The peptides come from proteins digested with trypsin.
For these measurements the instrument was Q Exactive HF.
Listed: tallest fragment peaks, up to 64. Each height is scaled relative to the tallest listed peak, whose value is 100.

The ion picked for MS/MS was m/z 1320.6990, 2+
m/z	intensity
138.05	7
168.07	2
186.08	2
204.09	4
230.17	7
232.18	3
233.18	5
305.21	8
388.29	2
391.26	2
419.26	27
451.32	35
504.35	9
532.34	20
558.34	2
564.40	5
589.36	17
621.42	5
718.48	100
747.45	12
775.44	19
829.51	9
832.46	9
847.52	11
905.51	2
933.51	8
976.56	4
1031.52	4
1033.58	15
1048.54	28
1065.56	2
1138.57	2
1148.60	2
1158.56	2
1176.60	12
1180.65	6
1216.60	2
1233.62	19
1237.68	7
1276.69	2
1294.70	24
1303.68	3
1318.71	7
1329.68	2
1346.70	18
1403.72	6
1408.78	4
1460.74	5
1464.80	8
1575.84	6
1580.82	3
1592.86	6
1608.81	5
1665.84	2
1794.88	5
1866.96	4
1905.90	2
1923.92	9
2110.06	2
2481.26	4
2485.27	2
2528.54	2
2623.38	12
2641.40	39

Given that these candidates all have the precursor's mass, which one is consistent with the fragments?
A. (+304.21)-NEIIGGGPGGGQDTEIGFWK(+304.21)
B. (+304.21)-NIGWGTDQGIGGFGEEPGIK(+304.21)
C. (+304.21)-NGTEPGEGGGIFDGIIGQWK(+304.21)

Best fit: B
The b and y ions that match come to 3 for A, 24 for B and 2 for C.

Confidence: 99%
Peak assignments:
305.21	whole tag
391.26	a1
419.26	b1
451.32	y1
504.35	a2
532.34	b2
564.40	y2
589.36	b3
621.42	y3
718.48	y4
747.45	a4
775.44	b4
829.51	y5-H2O
832.46	b5
847.52	y5
905.51	a6
933.51	b6
976.56	y6
1031.52	b7-NH3
1033.58	y7
1048.54	b7
1148.60	a8
1176.60	b8
1180.65	y8
1216.60	b9-NH3
1233.62	b9
1237.68	y9
1276.69	y10-H2O
1294.70	y10
1318.71	a10
1329.68	b10-NH3
1346.70	b10
1403.72	b11
1460.74	b12
1464.80	y12
1575.84	y13-NH3
1592.86	y13
1905.90	b16-NH3